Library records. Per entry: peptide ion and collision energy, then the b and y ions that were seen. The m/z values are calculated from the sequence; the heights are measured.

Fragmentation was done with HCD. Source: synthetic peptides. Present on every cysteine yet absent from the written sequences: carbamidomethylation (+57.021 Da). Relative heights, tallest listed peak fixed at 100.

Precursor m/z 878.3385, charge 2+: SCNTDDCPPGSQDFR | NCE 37
175.119 13 y1
248.070 30 b2
322.187 58 y2
362.113 5 b3
403.693 2 y7²⁺
437.214 6 y3
452.220 7 y8²⁺
463.161 5 b4
565.273 5 y4
578.188 4 b5
652.305 7 y5
693.214 3 b6
709.326 15 y6
806.379 38 y7
903.432 100 y8
1063.463 28 y9
1178.490 12 y10
1293.516 8 y11
1394.564 4 y12
1508.607 2 y13

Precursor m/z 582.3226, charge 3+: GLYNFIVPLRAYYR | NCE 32
171.113 15 b2
175.119 18 y1
334.176 7 b3
469.764 32 y7²⁺
519.298 50 y8²⁺
572.283 6 y4
575.840 75 y9²⁺
649.374 77 y10²⁺
706.396 100 y11²⁺
787.928 67 y12²⁺

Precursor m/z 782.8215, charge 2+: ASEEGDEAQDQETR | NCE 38
159.076 24 b2
175.119 29 y1
276.167 58 y2
288.119 10 b3
405.209 20 y3
417.162 5 b4
533.268 89 y4
648.295 58 y5
776.353 57 y6
847.390 91 y7
976.433 62 y8
1091.460 28 y9
1148.481 100 y10
1277.524 34 y11
1406.567 7 y12

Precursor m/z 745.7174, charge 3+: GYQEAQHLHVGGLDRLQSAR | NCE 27
221.092 13 b2
349.151 22 b3
478.193 15 b4
536.797 23 y10²⁺
549.230 24 b5
654.860 53 y12²⁺
711.402 47 y13²⁺
779.932 100 y14²⁺
814.348 21 b7
843.961 59 y15²⁺
879.480 59 y16²⁺
927.432 20 b8
944.001 81 y17²⁺
1008.030 26 y18²⁺

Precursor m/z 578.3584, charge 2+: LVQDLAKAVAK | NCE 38
147.113 100 y1
213.160 56 b2
218.150 59 y2
317.218 20 y3
341.218 8 b3
350.739 9 y7²⁺
388.255 69 y4
456.245 23 b4
472.282 19 y9²⁺
516.350 46 y5
521.816 13 y10²⁺
587.388 61 y6
700.472 47 y7
815.499 73 y8
839.499 14 b8
943.557 51 y9
1042.625 7 y10

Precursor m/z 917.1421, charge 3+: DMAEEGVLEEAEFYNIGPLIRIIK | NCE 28
147.113 12 y1
247.075 65 b2
260.197 4 y2
318.112 45 b3
373.281 3 y3
447.154 22 b4
455.316 7 y8²⁺
529.382 6 y4
576.197 11 b5
633.218 13 b6
650.411 4 y11²⁺
723.945 6 y12²⁺
732.287 10 b7
788.466 9 y13²⁺
823.985 13 y14²⁺
852.603 10 y7
888.506 26 y15²⁺
909.624 31 y8
953.028 52 y16²⁺
1009.570 100 y17²⁺
1022.708 7 y9
1059.104 20 y18²⁺
1087.615 98 y19²⁺
1136.751 9 y10
1152.136 65 y20²⁺
1216.657 41 y21²⁺
1252.176 36 y22²⁺
1299.815 4 y11

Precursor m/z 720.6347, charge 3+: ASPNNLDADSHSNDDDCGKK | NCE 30
147.113 12 y1
159.076 31 b2
492.260 28 y4
588.241 12 y10²⁺
607.287 22 y5
631.757 69 y11²⁺
662.282 100 b13²⁺
689.270 13 y12²⁺
712.326 12 b7
722.314 16 y6
724.789 32 y13²⁺
782.302 93 y14²⁺
838.844 52 y15²⁺
895.866 89 y16²⁺
951.384 16 y8
952.887 87 y17²⁺
1001.414 95 y18²⁺
1038.416 29 y9

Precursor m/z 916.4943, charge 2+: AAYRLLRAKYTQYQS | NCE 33
143.081 8 b2
234.108 17 y2
397.172 14 y3
462.246 30 b4
522.327 19 b9²⁺
575.330 6 b5
603.859 8 b10²⁺
654.383 26 b11²⁺
688.414 13 b6
718.412 39 b12²⁺
763.926 8 y12²⁺
799.944 57 b13²⁺
844.515 14 b7
845.457 15 y13²⁺
863.973 100 b14²⁺
915.552 31 b8
988.473 13 y8
1257.659 12 y10
1307.758 8 b11
1370.743 22 y11

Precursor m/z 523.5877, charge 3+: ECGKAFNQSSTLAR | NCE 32
175.119 17 y1
180.124 1 y3²⁺
230.648 2 y4²⁺
246.156 22 y2
274.164 1 y5²⁺
290.081 7 b2
347.155 1 b6²⁺
359.240 28 y3
381.709 1 y7²⁺
404.176 3 b7²⁺
460.288 48 y4
468.206 1 b8²⁺
546.234 2 b5
547.320 100 y5
611.831 3 y11²⁺
634.352 95 y6
640.341 24 y12²⁺
693.302 5 b6
720.357 6 y13²⁺
762.410 16 y7
807.345 4 b7
876.453 6 y8
935.404 1 b8
1023.522 4 y9
1094.559 5 y10